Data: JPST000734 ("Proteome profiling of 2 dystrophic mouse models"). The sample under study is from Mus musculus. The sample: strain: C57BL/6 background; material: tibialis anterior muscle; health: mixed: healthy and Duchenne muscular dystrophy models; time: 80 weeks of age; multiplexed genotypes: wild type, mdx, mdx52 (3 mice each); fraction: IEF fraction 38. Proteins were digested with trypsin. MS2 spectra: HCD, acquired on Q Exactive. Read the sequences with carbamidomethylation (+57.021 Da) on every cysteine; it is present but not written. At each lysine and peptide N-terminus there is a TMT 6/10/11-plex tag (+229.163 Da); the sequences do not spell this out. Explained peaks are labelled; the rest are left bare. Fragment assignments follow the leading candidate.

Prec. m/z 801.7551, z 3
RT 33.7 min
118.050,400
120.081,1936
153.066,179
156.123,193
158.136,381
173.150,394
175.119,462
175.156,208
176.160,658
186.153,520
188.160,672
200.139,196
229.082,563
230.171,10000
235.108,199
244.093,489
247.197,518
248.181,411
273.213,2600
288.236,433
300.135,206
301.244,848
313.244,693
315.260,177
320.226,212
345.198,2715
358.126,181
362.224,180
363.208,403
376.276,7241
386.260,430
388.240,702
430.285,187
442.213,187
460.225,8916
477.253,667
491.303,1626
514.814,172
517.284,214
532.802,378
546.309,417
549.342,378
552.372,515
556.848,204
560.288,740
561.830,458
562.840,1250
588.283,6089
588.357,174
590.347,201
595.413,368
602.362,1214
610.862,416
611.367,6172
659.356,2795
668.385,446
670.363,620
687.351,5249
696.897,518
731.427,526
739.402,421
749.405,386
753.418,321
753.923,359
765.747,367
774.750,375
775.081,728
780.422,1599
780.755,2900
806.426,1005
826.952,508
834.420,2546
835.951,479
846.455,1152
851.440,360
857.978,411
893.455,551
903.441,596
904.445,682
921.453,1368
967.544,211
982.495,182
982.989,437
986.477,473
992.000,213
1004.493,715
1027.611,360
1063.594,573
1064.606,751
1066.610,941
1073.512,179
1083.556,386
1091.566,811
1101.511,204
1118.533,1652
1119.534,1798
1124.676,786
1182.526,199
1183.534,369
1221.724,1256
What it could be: not identified
Neutral mass: 2402.243 Da